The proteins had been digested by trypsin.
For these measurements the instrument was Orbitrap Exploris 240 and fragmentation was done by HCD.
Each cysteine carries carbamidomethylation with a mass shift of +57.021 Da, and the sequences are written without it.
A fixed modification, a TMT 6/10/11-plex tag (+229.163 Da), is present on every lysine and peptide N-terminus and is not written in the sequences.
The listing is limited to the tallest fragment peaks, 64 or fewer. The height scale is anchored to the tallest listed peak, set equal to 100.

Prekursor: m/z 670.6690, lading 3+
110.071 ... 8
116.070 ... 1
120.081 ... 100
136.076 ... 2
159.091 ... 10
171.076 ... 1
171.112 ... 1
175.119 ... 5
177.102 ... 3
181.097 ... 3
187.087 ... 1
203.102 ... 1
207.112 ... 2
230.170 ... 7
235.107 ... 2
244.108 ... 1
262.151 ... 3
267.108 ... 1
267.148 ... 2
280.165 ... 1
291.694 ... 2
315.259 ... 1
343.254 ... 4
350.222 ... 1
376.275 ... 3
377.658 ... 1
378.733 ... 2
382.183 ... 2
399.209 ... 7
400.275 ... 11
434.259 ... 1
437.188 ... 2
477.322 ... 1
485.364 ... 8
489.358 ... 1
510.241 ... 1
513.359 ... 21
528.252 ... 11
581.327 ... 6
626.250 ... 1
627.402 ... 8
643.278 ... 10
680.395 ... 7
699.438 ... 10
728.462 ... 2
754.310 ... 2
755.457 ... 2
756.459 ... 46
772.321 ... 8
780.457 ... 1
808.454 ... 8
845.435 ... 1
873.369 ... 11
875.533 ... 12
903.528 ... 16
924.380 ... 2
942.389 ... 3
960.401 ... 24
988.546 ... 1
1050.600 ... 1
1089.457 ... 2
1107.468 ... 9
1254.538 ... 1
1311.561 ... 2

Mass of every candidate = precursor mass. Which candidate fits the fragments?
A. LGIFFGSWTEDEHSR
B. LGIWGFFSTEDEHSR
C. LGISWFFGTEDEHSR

Candidate B, LGIWGFFSTEDEHSR. b and y ions matched in the spectrum: 11 for A, 19 for B and 11 for C.

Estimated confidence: 99%
Assignments:
  175.119 y1
  262.151 y2
  399.209 y3
  528.252 y4
  643.278 y5
  772.321 y6
  873.369 y7
  437.188 y7(2+)
  960.401 y8
  1107.468 y9
  1254.538 y10
  1311.561 y11
  343.254 b1
  400.275 b2
  513.359 b3
  699.438 b4
  756.459 b5
  903.528 b6
  1050.600 b7
  382.183 y3-NH3
  510.241 y4-H2O
  626.250 y5-NH3
  754.310 y6-H2O
  377.658 y6-H2O(2+)
  942.389 y8-H2O
  1089.457 y9-H2O
  315.259 a1
  485.364 a3
  728.462 a5
  875.533 a6
  171.112 GI internal
  207.112 FS-CO internal
  235.107 FS internal
  244.108 WG internal
  267.108 EH internal
  110.071 imm H
  120.081 imm F
  159.091 imm W
  230.170 whole tag